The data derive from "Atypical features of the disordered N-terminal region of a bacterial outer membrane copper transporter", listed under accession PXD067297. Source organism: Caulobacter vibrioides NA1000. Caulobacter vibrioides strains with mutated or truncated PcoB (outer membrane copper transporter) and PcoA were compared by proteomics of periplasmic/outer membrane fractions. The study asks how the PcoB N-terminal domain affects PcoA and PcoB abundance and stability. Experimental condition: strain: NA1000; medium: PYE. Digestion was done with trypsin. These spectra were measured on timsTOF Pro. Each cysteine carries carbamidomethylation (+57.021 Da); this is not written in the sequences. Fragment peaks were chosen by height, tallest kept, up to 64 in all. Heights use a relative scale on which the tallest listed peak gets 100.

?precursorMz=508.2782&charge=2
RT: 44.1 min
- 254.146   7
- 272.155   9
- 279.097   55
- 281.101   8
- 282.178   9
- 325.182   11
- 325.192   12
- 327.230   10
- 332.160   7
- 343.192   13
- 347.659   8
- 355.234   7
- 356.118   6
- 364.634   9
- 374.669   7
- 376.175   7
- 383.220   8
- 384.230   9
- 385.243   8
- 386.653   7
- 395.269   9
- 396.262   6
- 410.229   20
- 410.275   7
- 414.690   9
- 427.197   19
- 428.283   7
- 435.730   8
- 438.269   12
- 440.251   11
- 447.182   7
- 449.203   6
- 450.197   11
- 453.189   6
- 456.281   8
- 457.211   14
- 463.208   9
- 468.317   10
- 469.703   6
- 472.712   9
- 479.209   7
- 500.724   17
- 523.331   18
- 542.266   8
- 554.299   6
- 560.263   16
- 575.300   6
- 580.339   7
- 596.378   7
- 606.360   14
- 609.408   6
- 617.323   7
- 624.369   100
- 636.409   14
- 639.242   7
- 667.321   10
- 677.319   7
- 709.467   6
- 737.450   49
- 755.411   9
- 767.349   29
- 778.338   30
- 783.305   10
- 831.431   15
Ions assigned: y2 +ME 279.097, y8 831.431, b4 355.234, b5 +T 456.281, b7 +PA 624.369, b8 +I 737.450, y5-H2O 542.266, b5-H2O 438.269, b7-H2O 606.360, a5 428.283, a7 596.378, internal PAI 282.178
Assignment: IAGITPAIME (high)
Modified residues: none
Elemental formula: C45H78N10O14S
Error: -0.1 ppm
Bonds covered: 5 of 9
Order taken from the database: I1-A2, G3-I4, P6-A7, M9-E10